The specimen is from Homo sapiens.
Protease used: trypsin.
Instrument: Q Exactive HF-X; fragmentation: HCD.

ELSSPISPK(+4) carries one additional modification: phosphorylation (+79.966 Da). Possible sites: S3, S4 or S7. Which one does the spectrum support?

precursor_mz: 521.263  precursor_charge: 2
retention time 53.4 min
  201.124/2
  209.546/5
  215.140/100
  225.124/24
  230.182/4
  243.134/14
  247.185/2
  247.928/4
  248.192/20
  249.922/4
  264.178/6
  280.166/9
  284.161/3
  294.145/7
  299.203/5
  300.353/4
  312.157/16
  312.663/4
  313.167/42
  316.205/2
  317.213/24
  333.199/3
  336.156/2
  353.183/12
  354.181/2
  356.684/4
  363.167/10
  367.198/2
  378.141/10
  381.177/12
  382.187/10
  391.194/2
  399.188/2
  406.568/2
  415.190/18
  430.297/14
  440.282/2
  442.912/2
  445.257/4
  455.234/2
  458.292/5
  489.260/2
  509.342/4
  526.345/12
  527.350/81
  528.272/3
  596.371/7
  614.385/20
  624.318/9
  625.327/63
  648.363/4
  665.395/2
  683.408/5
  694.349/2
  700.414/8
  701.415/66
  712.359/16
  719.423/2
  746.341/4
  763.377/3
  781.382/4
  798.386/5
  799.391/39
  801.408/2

Modified at S7: ELSSPIS(ph)PK(+4). Checked against y5^2+ at 313.167, y3 at 415.190 and y5 at 625.327: S7 fits, no fit for S4. Agreement with y5^2+ at 313.167, y3 at 415.190 and y5 at 625.327 is found for S7 but not for S3.

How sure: 0.99
Labelled peaks: 215.140 a2, 527.350 y5-H3PO4, 701.415 y7-H3PO4, 625.327 y5, 313.167 y5^2+, 799.391 y7, 225.124 b2-H2O, 317.213 y3-H3PO4, 248.192 y2, 614.385 y6-H3PO4, 415.190 y3, 312.157 b3-H2O, 712.359 y6, 243.134 b2, 430.297 y4-H3PO4, 378.141 int. PIS(ph), 264.178 y5-H3PO4^2+, 356.684 y6^2+, 781.382 y7-H2O, 230.182 y2-H2O, 528.272 y4, 399.188 b4-H2O, 694.349 y6-H2O, 201.124 int. LS, 391.194 y7-H2O^2+